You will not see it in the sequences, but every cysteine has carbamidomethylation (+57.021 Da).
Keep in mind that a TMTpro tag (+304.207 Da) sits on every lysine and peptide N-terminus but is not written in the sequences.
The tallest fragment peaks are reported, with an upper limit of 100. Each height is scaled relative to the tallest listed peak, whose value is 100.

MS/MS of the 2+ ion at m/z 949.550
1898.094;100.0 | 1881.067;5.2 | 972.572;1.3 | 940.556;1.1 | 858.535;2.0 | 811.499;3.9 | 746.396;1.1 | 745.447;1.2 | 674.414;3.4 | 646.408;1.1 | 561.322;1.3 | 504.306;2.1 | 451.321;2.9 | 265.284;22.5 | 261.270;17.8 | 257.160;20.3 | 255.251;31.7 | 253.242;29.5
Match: AGAGIALNDNFVK (90%)
Modified residues: only the fixed ones
Calculated mass: 1897.0918 Da
Explained intensity: 48%
Bond coverage: 8 of 12
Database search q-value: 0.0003
Precursor neutral mass: 1897.085 Da
Order taken from the database: A1-A3, N10-V12
Peak annotations:
ion	m/z
y1	451.321
b3	504.306
b4	561.322
b5	674.414
b6	745.447
y4	811.499
b7	858.535
precursor-H2O²⁺	940.556
b8	972.572
precursor	1898.094

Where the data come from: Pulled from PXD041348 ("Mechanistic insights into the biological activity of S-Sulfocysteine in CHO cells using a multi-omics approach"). The material is from Cricetulus griseus. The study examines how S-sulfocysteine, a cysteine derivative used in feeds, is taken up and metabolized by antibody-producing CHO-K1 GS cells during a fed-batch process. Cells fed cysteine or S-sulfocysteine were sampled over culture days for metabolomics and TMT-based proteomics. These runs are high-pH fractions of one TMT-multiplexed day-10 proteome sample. Sample conditions: run type: fraction series; strain: CHO-K1 GS; material: cells; extract: tryptic peptides, high pH reversed-phase fraction; fraction: fraction 3. Digestion: trypsin. Data were collected on timsTOF Pro.